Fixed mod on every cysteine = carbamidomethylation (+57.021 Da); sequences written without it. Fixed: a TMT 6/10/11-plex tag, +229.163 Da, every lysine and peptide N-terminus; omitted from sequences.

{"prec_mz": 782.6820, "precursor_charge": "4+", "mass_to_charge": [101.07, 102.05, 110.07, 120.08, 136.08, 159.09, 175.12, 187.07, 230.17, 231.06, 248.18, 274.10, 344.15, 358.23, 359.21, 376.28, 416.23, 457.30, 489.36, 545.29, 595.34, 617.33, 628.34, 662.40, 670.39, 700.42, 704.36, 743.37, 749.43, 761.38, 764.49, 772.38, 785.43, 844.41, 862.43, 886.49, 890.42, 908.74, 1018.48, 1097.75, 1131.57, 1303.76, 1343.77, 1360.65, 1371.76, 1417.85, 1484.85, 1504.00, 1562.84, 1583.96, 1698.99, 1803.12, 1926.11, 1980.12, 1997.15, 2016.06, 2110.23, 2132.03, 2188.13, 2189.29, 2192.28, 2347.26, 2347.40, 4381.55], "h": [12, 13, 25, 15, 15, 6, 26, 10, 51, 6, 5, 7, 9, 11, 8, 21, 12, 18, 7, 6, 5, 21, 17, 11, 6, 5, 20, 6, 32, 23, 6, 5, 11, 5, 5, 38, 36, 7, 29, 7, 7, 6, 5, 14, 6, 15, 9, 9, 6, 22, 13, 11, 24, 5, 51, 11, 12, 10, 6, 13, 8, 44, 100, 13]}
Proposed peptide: QVCSGEQLANLDKNILHSFVQLR, probability 99%
Elemental formula: C131[13C]8H229N37[15N]2O40S
Intensity explained: 56%
Backbone bonds with an ion: 16 of 22
Protein match: Exocyst complex component 5 (EXOC5, O00471)
Location: 673-695
Organism: Homo sapiens
Neutral mass: 3126.699 Da
Annotation: 101.07 [Q immonium], 102.05 [E immonium], 110.07 [H immonium], 120.08 [F immonium], 175.12 [y1], 187.07 [int. GE], 230.17 [intact tag], 274.10 [int. SGE], 358.23 [b1], 457.30 [b2], 617.33 [b3], 662.40 [y5], 700.42 [int. NLDK], 704.36 [b4], 743.37 [b5-H2O], 749.43 [y6], 761.38 [b5], 862.43 [a6], 886.49 [y7], 890.42 [b6], 1018.48 [b7], 1131.57 [b8], 1583.96 [y11], 1698.99 [y12], 1926.11 [y14], 1980.12 [y15-NH3], 1997.15 [y15], 2016.06 [b14], 2110.23 [y16]

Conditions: Species: Homo sapiens. Conditions of this sample: material: esophageal biopsy; multiplexed: Barrett's esophagus, paired adjacent normal and non-Barrett's control biopsies. Digestion enzyme: trypsin. Instrument for these spectra: Q Exactive HF-X. Fragment m/z values are singly charged equivalents where a charge could be assigned, and as recorded otherwise.